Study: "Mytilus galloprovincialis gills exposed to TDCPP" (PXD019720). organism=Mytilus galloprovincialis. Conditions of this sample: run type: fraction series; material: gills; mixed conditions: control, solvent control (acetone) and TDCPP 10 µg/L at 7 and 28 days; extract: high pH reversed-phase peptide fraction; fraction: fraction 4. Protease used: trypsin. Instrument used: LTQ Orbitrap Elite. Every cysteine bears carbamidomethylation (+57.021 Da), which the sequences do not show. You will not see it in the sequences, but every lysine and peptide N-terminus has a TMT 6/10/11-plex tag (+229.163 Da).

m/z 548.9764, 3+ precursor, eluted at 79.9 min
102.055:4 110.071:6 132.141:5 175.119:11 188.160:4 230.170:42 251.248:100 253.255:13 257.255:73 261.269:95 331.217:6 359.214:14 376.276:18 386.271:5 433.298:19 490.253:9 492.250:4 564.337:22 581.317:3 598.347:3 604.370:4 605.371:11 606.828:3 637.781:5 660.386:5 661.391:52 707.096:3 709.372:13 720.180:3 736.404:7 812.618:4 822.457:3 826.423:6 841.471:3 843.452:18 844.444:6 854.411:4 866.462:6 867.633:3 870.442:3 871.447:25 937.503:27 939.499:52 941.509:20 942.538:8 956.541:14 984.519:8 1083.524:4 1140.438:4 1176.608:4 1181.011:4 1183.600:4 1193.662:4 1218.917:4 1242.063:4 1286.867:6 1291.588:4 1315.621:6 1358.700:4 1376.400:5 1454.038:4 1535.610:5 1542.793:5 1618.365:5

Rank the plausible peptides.
RPDGSEIPMGK (very high, 99%)

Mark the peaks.
immonium E (102.055) | intact tag (230.170) | y1 (376.276) | b1 (386.271) | y2 (433.298) | y3 (564.337) | b3 (598.347) | y4 (661.391) | a6 (843.452) | b6 (871.447)

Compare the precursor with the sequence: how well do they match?
The theoretical m/z is 548.9763, which gives an error of +0.2 ppm.

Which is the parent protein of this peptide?
Poly [ADP-ribose] polymerase (MGAL_10B060864, A0A8B6H758), residues 939 to 949.

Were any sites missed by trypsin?
None.

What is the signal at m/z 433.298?
That's y2 at m/z 433.298, in other words the last 2 residues (GK), charge 1+.